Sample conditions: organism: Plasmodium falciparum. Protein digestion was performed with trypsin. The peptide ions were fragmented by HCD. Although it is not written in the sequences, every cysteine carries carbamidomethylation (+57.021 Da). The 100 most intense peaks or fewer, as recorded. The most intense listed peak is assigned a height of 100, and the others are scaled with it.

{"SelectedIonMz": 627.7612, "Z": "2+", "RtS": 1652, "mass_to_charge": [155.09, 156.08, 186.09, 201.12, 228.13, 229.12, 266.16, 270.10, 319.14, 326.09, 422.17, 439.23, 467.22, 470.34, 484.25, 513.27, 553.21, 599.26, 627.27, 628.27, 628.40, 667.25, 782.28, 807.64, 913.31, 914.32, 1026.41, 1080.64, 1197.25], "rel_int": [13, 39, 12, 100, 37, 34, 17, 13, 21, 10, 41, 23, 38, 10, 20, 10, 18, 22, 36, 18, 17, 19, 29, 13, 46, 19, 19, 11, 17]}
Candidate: DIIMDNMCDK (0.99)
Mods: only the fixed ones
Calculated monoisotopic mass: 1253.5090 Da
Matched intensity: 42%
Bond coverage: 6 of 9
Assigned peaks: a2 = 201.12, b2 = 229.12, y3 = 422.17, y4 = 553.21, y5 = 667.25, y6 = 782.28, y7 = 913.31, y8 = 1026.41